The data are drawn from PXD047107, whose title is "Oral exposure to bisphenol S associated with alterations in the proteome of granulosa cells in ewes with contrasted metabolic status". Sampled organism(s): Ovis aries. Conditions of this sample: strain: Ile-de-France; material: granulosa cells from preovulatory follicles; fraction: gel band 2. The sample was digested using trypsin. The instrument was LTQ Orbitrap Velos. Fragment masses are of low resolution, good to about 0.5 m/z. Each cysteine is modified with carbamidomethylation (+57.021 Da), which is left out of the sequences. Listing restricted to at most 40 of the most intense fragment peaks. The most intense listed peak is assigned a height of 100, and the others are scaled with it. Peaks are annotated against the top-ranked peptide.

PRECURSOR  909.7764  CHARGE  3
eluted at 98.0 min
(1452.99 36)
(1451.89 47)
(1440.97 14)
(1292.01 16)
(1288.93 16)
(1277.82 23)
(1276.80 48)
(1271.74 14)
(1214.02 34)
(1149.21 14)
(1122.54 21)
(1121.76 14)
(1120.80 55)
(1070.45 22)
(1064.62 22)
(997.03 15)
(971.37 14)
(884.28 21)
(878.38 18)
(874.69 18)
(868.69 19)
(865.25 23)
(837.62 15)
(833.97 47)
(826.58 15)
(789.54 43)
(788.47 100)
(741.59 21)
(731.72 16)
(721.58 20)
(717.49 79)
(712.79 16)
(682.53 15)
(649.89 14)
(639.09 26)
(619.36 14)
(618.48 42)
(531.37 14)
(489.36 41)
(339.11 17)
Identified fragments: no assignments
Putative peptide: no confident match
Measured neutral mass: 2726.307 Da